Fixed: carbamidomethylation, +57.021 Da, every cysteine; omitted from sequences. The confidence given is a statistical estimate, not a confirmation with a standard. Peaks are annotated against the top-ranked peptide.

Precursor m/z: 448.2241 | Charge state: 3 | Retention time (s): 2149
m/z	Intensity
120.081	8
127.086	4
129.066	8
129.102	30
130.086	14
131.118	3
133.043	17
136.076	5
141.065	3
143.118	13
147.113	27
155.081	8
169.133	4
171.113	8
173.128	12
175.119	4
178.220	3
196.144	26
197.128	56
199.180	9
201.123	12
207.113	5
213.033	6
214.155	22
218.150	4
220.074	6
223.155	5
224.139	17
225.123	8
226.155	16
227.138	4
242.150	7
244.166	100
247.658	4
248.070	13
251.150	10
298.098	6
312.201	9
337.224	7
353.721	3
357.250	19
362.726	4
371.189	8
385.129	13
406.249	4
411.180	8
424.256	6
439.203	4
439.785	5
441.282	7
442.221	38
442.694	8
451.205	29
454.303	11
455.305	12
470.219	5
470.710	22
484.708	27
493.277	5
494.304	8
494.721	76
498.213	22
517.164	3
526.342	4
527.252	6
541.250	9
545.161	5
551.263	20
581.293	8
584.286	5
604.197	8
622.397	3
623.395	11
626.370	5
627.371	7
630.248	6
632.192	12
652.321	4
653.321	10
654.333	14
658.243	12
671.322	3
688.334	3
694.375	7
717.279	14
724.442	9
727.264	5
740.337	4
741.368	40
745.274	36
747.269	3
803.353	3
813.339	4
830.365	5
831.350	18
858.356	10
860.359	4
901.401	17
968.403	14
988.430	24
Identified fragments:
y1 147.11
y2 244.17
y3 357.25
y4 494.30
y4 2+ 247.66
y5 654.33
y6 741.37
y6 2+ 371.19
y7 901.40
y7 2+ 451.21
y8 988.43
y8 2+ 494.72
y9 2+ 551.26
b2 242.15
y1-H2O 129.10
y1-NH3 130.09
y2-H2O 226.16
y2-NH3 227.14
y7-NH3 2+ 442.69
b2-H2O 224.14
b2-NH3 225.12
b3-H2O 337.22
b4-H2O 424.26
b5-H2O 584.29
b6-H2O 671.32
b7-H2O 831.35
b8-H2O 968.40
b8-H2O 2+ 484.71
b9-H2O 2+ 541.25
a2 214.16
p-H2O 3+ 442.22
LS-CO internal 173.13
LS internal 201.12
SC-CO internal 220.07
HL-CO internal 223.16
SC internal 248.07
HL internal 251.15
CH internal 298.10
SCH internal 385.13
CHL internal 411.18
SCHL internal 498.21
CSCH internal 545.16
imm. C(cam) 133.04
ID: QLLSCSCHLPK
Probability correct: 99%
Modified residues: only the fixed ones
Precursor mass error: -2.1 ppm
Share of listed intensity explained: 62%
From protein: Zinc transporter ZIP12 (SLC39A12, Q504Y0)
Residues: 343-353

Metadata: organism=Homo sapiens. Sample conditions: material: retinal pigment epithelium, organelle-enriched fraction; clinical group: no AMD (Minnesota Grading System stage 1). Proteins were subjected to digestion with trypsin. The instrument used was Orbitrap Fusion Lumos.